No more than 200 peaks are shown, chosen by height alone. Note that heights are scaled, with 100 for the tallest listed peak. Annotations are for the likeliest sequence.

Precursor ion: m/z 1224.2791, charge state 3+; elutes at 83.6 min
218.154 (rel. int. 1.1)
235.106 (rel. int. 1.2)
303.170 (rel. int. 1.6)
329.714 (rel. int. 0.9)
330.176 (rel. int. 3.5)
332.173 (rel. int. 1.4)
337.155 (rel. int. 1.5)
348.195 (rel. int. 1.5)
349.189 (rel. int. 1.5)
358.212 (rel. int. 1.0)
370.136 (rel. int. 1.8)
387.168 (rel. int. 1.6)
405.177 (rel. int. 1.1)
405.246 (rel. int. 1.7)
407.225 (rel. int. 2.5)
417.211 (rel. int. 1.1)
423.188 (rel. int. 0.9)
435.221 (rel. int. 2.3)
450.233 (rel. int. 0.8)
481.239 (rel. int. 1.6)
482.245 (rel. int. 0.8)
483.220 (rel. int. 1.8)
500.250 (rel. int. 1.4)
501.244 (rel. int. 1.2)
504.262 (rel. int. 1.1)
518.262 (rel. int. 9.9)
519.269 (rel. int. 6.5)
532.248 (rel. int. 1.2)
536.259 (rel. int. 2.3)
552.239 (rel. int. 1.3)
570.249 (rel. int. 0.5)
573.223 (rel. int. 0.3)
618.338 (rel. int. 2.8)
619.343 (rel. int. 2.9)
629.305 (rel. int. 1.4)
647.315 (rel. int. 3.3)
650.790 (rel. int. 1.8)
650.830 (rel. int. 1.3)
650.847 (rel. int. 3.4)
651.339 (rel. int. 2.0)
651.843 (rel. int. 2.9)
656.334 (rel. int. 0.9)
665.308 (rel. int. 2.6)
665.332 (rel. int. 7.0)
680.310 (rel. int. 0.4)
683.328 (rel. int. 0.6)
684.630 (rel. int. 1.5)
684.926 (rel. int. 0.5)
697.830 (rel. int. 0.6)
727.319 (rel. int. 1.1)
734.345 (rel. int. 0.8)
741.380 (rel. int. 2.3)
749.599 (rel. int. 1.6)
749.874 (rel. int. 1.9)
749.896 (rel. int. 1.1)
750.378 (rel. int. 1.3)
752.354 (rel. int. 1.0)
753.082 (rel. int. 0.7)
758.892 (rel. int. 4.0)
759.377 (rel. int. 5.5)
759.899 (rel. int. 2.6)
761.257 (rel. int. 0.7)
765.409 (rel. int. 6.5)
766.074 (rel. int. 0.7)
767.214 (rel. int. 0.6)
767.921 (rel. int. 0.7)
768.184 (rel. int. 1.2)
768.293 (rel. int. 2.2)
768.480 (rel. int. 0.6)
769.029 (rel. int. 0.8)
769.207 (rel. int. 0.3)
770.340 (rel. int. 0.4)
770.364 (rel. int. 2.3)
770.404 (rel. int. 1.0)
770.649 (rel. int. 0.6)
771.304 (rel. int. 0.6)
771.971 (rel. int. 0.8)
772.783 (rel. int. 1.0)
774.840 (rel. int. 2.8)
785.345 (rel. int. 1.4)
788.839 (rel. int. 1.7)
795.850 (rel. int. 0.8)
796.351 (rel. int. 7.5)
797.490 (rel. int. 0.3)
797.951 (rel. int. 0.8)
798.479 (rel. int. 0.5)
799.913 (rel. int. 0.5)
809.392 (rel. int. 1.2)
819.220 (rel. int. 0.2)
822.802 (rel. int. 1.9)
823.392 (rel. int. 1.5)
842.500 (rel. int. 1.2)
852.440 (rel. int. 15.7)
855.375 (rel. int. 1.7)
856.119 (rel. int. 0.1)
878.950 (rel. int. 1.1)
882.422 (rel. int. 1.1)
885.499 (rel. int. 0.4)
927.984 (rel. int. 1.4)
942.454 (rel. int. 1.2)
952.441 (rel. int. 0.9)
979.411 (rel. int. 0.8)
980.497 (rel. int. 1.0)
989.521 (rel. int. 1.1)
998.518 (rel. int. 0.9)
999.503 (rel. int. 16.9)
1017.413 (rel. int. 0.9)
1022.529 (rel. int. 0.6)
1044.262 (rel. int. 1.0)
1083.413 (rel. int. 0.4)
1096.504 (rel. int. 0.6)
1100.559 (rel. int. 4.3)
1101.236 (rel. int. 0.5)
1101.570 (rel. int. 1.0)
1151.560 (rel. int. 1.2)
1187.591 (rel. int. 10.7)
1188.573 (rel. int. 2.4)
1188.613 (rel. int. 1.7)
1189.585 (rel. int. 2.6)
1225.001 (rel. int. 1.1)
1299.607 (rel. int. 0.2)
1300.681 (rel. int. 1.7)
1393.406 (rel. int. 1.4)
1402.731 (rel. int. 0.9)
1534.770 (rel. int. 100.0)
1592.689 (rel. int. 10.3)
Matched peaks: 218.154 y2 +AK | 618.338 y6 | 765.409 y7 +F | 852.440 y8 +S | 999.503 y9 +F | 500.250 y9²⁺ | 1100.559 y10 +T | 1187.591 y11 +S | 1300.681 y12 +I | 650.847 y12²⁺ | 1534.770 y14 +FS | 758.892 y14-H2O²⁺ | 759.377 y14-NH3²⁺ | 235.106 int(FS) | 358.212 int(LPF) | 387.168 int(WEA) | 423.188 int(STFS) | 435.221 int(FSIS) | 481.239 int(FSFV) | 483.220 int(TFSF) | 519.269 int(QRFS) | 482.245 int(FSFV) M+1 | 1101.570 y10 M+1
Match: LIPVWEASDLPFPSHYQRFSISTFSFVDSVAK - fairly confident, 90%
Molecular formula: C174H252N40O48 | Monoisotopic mass: 3669.8508 Da | Bonds covered: 9 of 31 | Protein match: Zona pellucida sperm-binding protein 4 (ZP4, Q9BH11) | Residues: 399-430 | Species: Bos taurus

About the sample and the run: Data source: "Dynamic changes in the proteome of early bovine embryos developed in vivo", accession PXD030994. Sample species: Bos taurus. Recorded for this sample: strain: Holstein (donor dams); material: pooled embryos; setting: developed in vivo; time: 8-12 cell stage. Enzyme: trypsin. Measurements were performed with timsTOF Pro as the instrument.